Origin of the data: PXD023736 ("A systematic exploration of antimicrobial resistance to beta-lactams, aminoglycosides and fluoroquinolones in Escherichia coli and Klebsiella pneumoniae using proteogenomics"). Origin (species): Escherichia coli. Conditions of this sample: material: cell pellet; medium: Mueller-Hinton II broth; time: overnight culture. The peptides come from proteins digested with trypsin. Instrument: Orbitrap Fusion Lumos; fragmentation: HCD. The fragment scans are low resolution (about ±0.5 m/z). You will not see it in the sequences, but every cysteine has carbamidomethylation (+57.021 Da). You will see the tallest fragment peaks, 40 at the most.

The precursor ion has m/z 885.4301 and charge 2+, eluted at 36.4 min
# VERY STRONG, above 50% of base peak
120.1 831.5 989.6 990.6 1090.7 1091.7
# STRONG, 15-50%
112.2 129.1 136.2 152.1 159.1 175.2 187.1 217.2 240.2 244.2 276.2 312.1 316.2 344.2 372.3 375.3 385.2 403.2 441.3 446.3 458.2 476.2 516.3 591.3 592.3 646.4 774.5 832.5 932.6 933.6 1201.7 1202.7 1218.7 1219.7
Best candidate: EGFSMQTGTGGASLAVTR
Posterior probability: 99%
Other candidates: none
Molecular formula: C73H120N22O27S | Error: +2.4 ppm | Bond coverage: 12 of 17 | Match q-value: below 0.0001 | From protein: Citrate lyase alpha chain (citF, P75726) | Position in protein: 270-287 | Protein's organism: Escherichia coli | Neutral mass: 1768.846 Da | Stretches of unproven order: E1-G2, F3-M5, G11-A12, S13-L14
Assigned peaks: y12 at 1090.7, y11 at 989.6, y11+i at 990.6, y9 at 831.5, y12+i at 1091.7, imm(F) at 120.1, y1 at 175.2, y13 at 1218.7, y13+i at 1219.7, b4-H2O at 403.2, y3 at 375.3, y9+i at 832.5, y10 at 932.6, a2 at 159.1, b2 at 187.1, y13-NH3 at 1201.7, y4 at 446.3, y6 at 646.4, y8 at 774.5, y2 at 276.2, y13-NH3+i at 1202.7, y10+i at 933.6, b3-H2O at 316.2